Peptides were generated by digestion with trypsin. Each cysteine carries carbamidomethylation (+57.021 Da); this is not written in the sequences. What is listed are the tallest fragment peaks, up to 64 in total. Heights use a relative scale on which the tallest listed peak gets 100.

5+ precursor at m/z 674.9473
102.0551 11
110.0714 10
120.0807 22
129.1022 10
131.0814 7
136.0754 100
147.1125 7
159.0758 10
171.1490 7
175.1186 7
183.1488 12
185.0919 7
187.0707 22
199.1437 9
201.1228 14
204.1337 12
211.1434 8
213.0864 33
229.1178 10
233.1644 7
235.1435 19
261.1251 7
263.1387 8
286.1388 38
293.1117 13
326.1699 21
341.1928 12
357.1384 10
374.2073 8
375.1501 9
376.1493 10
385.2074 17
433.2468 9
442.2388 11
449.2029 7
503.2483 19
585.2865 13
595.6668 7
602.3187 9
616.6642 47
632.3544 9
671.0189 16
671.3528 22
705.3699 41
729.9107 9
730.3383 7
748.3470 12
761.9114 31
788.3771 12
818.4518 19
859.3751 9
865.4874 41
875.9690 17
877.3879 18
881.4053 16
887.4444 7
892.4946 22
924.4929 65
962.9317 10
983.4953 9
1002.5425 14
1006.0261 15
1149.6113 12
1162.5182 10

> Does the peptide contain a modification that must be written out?
No, there is none to report.

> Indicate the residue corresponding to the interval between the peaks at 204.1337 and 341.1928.
The gap comes to 137.0591. The residue that fits is histidine (H), residue mass 137.0589.

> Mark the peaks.
147.1125: y1 +K
204.1337: y2 +G
341.1928: y3 +H
442.2388: y4 +T
865.4874: y8
433.2468: y8++
1002.5425: y9 +H
705.3699: y12++ +MIY
761.9114: y13++ +I
818.4518: y14++ +I
875.9690: y15++ +D
924.4929: y16++ +P
616.6642: y16+++
1006.0261: y17++ +Y
671.0189: y17+++
159.0758: b2 +AS
375.1501: b4 +SE
585.2865: b6 +PI
748.3470: b7 +Y
877.3879: b8 +E
1162.5182: b11 +VGE
129.1022: y1-H2O
357.1384: b4-H2O
730.3383: b7-H2O
859.3751: b8-H2O
131.0814: a2
171.1490: int(VV-CO)
183.1488: int(PI-CO)
185.0919: int(PD-CO)
187.0707: int(GE)
199.1437: int(VV)
201.1228: int(VT)
211.1434: int(PI)
213.0864: int(PD)
229.1178: int(EV)
235.1435: int(VY-CO)
261.1251: int(YP)
263.1387: int(VY)
286.1388: int(EVG)
293.1117: int(YE)
326.1699: int(PDI)
374.2073: int(PIY)
376.1493: int(YPD)
385.2074: int(VGEV)
449.2029: int(YEVG)
503.2483: int(EPIY)
602.3187: int(PIYEV)
102.0551: imm E
110.0714: imm H
136.0754: imm Y
671.3528: y17+++ M+1

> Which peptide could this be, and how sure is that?
1) ASSEPIYEVGEVVYPDIIMIYHPQVVTHGK (99%)

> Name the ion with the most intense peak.
Ion imm Y is the peak at m/z 136.0754: the immonium ion of tyrosine.

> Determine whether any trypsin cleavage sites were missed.
There are none.